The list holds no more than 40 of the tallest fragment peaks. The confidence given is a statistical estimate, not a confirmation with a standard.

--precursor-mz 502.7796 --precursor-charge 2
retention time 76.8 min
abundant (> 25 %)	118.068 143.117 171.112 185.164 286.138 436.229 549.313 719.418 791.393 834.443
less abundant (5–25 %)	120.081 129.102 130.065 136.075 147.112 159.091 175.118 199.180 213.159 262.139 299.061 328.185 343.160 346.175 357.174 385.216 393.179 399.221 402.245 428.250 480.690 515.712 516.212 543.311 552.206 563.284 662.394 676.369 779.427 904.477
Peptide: AVDGILGFGR
P(correct): 99%
Could also be: -
Mods: none
Chemical formula: C45H73N13O13
Precursor mass error: -0.4 ppm
Observed mass: 1003.545 Da
Residues whose order the peaks leave open: A1-V2, G7-G9
Identified fragments: a(2) at 143.12, y(8) at 834.44, y(5) at 549.31, y(4) at 436.23, y(7) at 719.42, b(2) at 171.11, b(3) at 286.14, y(1) at 175.12, Imm-F at 120.08, int(DGIL) at 399.22, b(4) at 343.16, y(6) at 662.39

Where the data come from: The sample comes from Marchantia polymorpha. Experimental condition: run type: fraction series; material: thallus with rhizoids; pooled conditions: Tak-1, Tak-2, Mpfer-1, Mpmri-1; extract: strong cation exchange fractionation; fraction: SCX fraction 7. The protease used was trypsin. Tandem mass spectra were obtained on Q Exactive Plus by means of HCD fragmentation.